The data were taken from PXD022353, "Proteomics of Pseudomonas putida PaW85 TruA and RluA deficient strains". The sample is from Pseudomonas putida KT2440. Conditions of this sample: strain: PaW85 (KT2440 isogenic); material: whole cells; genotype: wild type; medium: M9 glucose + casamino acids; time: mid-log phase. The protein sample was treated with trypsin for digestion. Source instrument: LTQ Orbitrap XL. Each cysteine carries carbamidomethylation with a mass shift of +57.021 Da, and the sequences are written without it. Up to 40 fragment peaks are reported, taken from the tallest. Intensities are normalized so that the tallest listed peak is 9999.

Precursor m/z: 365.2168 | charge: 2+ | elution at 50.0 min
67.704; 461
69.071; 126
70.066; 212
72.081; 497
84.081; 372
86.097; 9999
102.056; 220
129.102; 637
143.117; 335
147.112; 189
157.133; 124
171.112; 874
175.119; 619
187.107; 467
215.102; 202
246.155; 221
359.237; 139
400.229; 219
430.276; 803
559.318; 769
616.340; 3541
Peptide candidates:
#1 IGEALAR [80%]
#2 LGEAIAR [15%]
The I/L forms fit the peaks equally well.
Observed mass: 728.419 Da
Fragment matches (first sequence):
86.097	immonium L/I
102.056	immonium E
143.117	a2
171.112	b2
175.119	y1
246.155	y2
359.237	y3
430.276	y4
559.318	y5
616.340	y6